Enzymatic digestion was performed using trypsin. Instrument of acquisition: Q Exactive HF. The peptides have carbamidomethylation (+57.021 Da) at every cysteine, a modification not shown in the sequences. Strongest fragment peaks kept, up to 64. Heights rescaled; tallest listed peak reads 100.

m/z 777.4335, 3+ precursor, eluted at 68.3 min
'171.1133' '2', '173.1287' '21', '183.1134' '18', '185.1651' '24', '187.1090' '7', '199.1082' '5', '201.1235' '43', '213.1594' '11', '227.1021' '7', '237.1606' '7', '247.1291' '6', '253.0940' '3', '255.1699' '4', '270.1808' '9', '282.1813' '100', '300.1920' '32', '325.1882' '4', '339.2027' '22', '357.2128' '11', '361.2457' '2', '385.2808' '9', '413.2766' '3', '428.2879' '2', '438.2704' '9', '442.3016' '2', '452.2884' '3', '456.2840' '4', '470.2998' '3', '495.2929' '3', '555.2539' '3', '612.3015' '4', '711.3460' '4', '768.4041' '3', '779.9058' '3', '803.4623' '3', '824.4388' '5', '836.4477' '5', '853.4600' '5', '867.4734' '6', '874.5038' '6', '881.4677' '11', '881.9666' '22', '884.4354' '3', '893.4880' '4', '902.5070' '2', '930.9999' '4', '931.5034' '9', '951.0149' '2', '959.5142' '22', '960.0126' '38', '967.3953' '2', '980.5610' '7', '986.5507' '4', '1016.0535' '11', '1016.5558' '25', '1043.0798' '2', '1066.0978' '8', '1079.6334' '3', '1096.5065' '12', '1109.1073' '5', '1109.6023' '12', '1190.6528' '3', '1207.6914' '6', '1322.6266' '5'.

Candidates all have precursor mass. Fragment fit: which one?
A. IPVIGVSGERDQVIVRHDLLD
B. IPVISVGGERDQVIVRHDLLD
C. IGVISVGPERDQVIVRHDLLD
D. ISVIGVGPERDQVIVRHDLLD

Which one? D, ISVIGVGPERDQVIVRHDLLD. Count the b and y ions that match: 8 for A, 8 for B, 13 for C and 16 for D.

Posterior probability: 99%
Explained peaks: 171.1133 internal-IG, 173.1287 a2+, 183.1134 b2-H2O+, 185.1651 internal-VI-CO, 187.1090 internal-SV, 199.1082 internal-PE-CO, 201.1235 b2+, 213.1594 internal-VI, 227.1021 internal-PE, 247.1291 y2+, 253.0940 internal-HD, 270.1808 internal-VIG, 282.1813 b3-H2O+, 300.1920 b3+, 357.2128 internal-SVIG, 385.2808 a4+, 413.2766 b4+, 442.3016 a5+, 452.2884 b5-H2O+, 470.2998 b5+, 612.3015 y5+, 768.4041 y6+, 867.4734 y7+, 881.4677 y15++, 881.9666 y15++ M+1, 930.9999 y16++, 951.0149 y17-NH3++, 959.5142 y17++, 960.0126 y17++ M+1, 980.5610 y8+, 1016.0535 y18++, 1016.5558 y18++ M+1, 1079.6334 y9+, 1109.1073 y20++, 1109.6023 y20++ M+1, 1190.6528 y10-NH3+, 1207.6914 y10+
Probably co-isolated: AHECDPVSAYGGVIAANGTVTLK, 3+, precursor 777.39. Ions: 361.2457 y3+, 803.4623 y8+, 874.5038 y9+, 967.3953 b9+